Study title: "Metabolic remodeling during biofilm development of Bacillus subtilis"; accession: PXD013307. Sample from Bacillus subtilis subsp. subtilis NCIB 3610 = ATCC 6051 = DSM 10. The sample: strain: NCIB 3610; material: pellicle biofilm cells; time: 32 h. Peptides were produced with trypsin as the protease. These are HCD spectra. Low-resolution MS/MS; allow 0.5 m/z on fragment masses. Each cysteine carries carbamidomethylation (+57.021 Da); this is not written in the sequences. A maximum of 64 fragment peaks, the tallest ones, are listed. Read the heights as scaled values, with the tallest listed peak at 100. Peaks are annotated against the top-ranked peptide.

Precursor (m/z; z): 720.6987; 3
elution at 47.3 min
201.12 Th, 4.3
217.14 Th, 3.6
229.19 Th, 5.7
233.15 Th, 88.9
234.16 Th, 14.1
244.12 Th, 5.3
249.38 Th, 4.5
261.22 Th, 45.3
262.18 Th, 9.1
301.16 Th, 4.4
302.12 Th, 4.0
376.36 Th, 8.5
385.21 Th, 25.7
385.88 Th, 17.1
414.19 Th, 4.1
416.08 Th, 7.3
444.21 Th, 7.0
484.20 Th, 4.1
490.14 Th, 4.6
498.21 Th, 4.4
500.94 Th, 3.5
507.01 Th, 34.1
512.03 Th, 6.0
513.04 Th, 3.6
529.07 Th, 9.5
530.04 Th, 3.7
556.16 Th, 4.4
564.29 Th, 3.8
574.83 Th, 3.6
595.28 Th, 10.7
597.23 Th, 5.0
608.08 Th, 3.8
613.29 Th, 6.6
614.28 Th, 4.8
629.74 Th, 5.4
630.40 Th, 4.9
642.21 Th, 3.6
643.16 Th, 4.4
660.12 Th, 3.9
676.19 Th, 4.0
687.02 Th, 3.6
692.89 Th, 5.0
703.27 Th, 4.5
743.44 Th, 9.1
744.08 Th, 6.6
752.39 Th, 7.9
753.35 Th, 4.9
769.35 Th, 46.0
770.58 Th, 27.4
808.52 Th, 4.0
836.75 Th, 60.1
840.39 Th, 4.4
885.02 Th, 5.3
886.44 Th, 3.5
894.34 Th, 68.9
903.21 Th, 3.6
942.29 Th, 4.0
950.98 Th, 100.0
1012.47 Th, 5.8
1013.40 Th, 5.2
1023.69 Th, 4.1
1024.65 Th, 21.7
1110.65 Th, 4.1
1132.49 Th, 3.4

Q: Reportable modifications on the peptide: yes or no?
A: No, none to report.

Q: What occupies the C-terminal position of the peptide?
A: Arginine [R].

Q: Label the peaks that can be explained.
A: 444.21 y3 +LRR | 769.35 y6 +PVE | 385.21 y6++ | 1012.47 y8 +QD | 507.01 y8++ | 564.29 y9++ +D | 743.44 y12++ +NIM | 836.75 y14++ +GE | 894.34 y15++ +D | 261.22 b2 +IF | 574.83 b10++ | 752.39 y6-NH3 | 233.15 a2 | 376.36 y6-H2O++ or y9+++ | 753.35 y6-NH3 isotope

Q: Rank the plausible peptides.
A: IFIDGENIMDQDPVELRR [secure]

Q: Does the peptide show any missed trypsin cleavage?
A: The chain stayed uncut after R17, which makes 1.

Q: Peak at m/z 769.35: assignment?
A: m/z 769.35: y6, the last 6 residues (PVELRR), charge 1+.

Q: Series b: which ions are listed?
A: b2 and b10.

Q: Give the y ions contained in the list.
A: y3, y6, y8, y9, y12, y14 and y15.